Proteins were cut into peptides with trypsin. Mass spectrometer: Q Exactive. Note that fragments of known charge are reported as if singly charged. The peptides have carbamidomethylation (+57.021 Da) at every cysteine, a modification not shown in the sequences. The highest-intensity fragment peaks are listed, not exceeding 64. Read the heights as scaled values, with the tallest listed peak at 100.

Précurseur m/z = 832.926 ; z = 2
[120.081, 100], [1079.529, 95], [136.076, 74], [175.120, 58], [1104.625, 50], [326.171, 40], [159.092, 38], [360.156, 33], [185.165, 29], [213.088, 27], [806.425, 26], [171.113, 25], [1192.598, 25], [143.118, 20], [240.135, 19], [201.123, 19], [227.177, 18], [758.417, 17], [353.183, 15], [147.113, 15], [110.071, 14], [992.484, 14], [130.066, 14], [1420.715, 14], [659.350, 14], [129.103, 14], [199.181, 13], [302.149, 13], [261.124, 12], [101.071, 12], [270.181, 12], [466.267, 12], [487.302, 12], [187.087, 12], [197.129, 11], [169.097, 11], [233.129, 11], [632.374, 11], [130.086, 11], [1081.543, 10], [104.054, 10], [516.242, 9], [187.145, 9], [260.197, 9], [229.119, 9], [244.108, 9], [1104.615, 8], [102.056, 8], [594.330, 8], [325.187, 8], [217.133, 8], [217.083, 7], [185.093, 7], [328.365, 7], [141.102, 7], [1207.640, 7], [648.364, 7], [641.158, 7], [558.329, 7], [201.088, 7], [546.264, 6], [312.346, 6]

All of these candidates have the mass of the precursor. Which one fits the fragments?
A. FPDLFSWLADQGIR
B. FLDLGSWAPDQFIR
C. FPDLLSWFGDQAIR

C, i.e. FPDLLSWFGDQAIR. Number of matched b and y ions: 5 for A, 1 for B and 9 for C.

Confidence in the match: firm
Assigned peaks:
ion	m/z
imm Q	101.071
imm F	120.081
imm W	159.092
y1	175.120
a2	217.133
internal-PDL	326.171
b3	360.156
y4	487.302
y6	659.350
y7	806.425
y8	992.484
y9	1079.529
y10	1192.598
y12	1420.715